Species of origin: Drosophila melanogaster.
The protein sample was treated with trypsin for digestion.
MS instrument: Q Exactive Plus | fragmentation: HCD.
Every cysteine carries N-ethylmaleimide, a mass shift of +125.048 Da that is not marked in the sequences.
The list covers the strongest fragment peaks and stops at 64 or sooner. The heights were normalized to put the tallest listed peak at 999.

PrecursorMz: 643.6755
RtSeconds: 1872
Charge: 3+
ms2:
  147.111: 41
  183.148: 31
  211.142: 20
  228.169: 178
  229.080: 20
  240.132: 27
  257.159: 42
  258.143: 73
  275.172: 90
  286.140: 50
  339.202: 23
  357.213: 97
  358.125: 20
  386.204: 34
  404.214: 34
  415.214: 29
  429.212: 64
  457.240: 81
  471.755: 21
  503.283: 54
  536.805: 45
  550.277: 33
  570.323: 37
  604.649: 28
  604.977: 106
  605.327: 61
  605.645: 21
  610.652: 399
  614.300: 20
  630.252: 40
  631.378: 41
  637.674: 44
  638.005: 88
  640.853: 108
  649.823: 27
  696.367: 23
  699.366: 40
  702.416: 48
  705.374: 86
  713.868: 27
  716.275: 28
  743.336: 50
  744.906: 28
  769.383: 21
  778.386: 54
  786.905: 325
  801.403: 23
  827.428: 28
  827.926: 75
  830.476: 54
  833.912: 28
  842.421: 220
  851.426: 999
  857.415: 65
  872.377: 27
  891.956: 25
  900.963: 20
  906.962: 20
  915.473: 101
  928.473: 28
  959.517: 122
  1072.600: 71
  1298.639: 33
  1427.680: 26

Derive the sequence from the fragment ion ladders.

A precursor at m/z 643.6755 with charge 3+ means a neutral mass of 1928.005 Da.

y ions, from the C-terminus, starting at water plus a proton (19.018):
y1 147.111: +128.093 = K
y2 275.172: +128.061 = Q
y3 404.214: +129.042 = E
y4 503.283: +99.069 = V
y5 631.378: +128.095 = K
y6 702.416: +71.038 = A
y7 830.476: +128.060 = Q
y8 959.517: +129.041 = E
y9 1072.600: +113.083 = L/I
From the final y ion to the full peptide (MH+): 856.41 = a stretch of undetermined residues

The b-ion series, read from the N-terminus, with a start of 1.007 (one proton):
b2 228.169: +227.162 = perhaps K + V (order unknown)
b3 357.213: +129.044 = E
b 857.415: +500.202 = a stretch of undetermined residues
b 1298.639: +441.224 = a stretch of undetermined residues

Reading, N- to C-terminus: {227.162}E{500.202}LEQAKVEQK (unresolved stretches are given as masses). L = Leu or Ile.

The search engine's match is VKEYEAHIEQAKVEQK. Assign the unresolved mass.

227.162 Da is VK, whose residues add up to 227.163.
500.202 Da is YEAH, whose residues add up to 500.202.
Its calculated mass is 1928.000 Da, and the precursor gives 1928.005.

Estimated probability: 0.99
Assignments: 147.111 y1; 275.172 y2; 404.214 y3; 503.283 y4; 631.378 y5; 702.416 y6; 830.476 y7; 959.517 y8; 1072.600 y9; 536.805 y9++; 605.327 y10++; 640.853 y11++; 705.374 y12++; 786.905 y13++; 851.426 y14++; 915.473 y15++; 610.652 y15+++; 228.169 b2; 357.213 b3; 857.415 b7; 429.212 b7++; 550.277 b9++; 614.300 b10++; 1298.639 b11; 649.823 b11++; 713.868 b12++; 827.926 b14++; 891.956 b15++; 257.159 y2-H2O; 258.143 y2-NH3; 386.204 y3-H2O; 696.367 y12-H2O++; 778.386 y13-NH3++; 842.421 y14-H2O++; 906.962 y15-NH3++; 211.142 b2-NH3; 339.202 b3-H2O; 637.674 prec-H2O+++; 638.005 prec-NH3+++; 457.240 EQAK internal